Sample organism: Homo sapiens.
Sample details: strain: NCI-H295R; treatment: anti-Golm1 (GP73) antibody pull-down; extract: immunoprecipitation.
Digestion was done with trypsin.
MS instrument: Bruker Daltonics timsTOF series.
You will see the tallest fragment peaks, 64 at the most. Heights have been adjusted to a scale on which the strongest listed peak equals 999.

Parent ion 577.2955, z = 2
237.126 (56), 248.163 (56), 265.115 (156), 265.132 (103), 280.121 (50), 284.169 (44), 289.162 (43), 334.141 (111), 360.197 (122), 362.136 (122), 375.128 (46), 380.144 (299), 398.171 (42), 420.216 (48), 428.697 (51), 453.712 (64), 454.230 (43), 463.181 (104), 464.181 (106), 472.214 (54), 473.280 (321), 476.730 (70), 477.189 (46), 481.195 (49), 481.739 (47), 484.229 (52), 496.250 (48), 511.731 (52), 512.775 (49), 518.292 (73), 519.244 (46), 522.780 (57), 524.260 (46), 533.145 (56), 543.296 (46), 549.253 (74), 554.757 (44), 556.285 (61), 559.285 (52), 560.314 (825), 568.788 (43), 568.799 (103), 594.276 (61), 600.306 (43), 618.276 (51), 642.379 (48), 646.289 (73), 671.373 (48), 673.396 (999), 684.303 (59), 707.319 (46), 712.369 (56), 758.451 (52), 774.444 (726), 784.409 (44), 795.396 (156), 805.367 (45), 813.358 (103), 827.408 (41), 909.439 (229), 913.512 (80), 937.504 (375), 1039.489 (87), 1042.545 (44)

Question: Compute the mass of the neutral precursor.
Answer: The m/z less the proton mass (1.00728), all multiplied by 2, is 1152.576 Da.

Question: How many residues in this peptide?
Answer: The peptide has 10 residues.

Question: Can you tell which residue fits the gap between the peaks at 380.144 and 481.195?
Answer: The separation is 101.051, consistent with threonine (T) at residue mass 101.048.

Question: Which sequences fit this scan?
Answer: TDYTLSIANR (confidence 99%)

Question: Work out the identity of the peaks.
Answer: 289.16 y2 +NR, 360.20 y3 +A, 473.28 y4 +I, 560.31 y5 +S, 673.40 y6 +L, 774.44 y7 +T, 937.50 y8 +Y, 380.14 b3 +TDY, 481.20 b4 +T, 594.28 b5 +L, 362.14 b3-H2O, 463.18 b4-H2O, 568.79 precursor-NH3++

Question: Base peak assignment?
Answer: It is y6 at m/z 673.396: the last 6 residues (LSIANR), charge 1+.

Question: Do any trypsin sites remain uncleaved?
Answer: The peptide contains none.